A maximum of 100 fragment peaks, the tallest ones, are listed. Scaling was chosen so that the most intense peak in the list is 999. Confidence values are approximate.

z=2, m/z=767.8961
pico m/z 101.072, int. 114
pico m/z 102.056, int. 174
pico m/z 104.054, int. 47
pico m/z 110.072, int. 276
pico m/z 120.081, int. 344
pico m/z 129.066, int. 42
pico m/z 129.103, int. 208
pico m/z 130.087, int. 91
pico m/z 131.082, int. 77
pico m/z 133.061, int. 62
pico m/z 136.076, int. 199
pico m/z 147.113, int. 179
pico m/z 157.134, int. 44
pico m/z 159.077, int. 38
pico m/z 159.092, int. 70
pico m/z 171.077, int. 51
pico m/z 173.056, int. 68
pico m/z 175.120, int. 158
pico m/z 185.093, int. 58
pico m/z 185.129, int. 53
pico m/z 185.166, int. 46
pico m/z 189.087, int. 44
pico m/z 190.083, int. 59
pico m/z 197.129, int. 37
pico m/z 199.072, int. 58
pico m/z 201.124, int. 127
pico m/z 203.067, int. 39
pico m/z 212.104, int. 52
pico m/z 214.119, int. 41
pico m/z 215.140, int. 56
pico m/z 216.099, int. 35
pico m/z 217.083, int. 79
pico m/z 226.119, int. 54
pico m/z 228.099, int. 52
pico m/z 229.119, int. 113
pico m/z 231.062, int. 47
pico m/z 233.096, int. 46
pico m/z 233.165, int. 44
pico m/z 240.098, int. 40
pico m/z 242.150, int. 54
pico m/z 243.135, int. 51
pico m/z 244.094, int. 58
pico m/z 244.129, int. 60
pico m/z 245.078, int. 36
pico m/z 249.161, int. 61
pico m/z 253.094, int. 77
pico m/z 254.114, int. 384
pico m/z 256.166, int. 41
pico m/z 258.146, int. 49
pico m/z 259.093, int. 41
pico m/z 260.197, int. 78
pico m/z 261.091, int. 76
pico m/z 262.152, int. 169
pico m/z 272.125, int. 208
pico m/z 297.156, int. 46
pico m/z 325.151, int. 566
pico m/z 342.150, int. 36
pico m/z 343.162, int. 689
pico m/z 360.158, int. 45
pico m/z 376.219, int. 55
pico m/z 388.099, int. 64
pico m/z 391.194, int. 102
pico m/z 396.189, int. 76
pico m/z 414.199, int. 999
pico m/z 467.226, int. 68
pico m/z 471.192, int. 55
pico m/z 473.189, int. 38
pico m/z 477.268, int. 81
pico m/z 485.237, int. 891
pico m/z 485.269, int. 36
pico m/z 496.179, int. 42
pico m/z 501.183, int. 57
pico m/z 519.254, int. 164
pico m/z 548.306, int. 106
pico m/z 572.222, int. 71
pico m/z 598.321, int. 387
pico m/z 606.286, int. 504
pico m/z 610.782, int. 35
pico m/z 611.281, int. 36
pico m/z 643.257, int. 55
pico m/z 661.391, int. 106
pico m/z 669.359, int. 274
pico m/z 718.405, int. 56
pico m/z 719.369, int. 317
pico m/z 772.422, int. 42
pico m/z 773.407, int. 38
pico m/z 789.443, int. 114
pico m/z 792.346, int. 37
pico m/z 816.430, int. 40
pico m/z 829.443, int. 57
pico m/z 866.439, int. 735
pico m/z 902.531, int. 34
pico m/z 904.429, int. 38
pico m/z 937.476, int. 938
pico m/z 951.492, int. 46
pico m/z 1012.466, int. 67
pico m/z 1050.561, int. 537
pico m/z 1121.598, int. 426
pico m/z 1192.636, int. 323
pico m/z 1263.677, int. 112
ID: [+42.0106]-AGTAAALAFLSQESR
Certainty: very strong, 99%
Mods: acetylation on the N-terminus
Mass error: -0.7 ppm
Bonds covered: 13 of 14
Source protein: Nucleoplasmin-3 (NPM3, O75607)
Location: 3-17
Protein's organism: Homo sapiens
Precursor neutral mass: 1533.778 Da
Labelled peaks:
414.199: b5
937.476: y8
485.237: b6
866.439: y7
343.162: b4
325.151: b4-H2O
1050.561: y9
606.286: y5
1121.598: y10
598.321: b7
254.114: b3-H2O
120.081: imm. F
1192.636: y11
719.369: y6
669.359: b8
272.125: b3
102.056: imm. E
262.152: y2
519.254: y4
175.120: y1
201.124: LS internal
101.072: imm. Q
1263.677: y12
391.194: y3
217.083: ES internal
131.082: GT-CO internal
396.189: b5-H2O
467.226: b6-H2O
244.129: a3
199.072: ES-H2O internal
185.129: AL internal
171.077: b2
157.134: AL-CO internal
189.087: ES-CO internal
256.166: AAL internal
214.119: AAA internal
816.430: b9
159.077: GT internal
216.099: SQ internal

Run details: Sample organism: Homo sapiens. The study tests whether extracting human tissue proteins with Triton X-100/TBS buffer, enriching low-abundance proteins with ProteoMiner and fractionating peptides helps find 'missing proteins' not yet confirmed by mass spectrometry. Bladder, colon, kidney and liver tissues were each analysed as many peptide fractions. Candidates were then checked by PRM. Conditions of this sample: material: bladder tissue; method: LC-MS/MS, Q Exactive HF. Frag. method: HCD.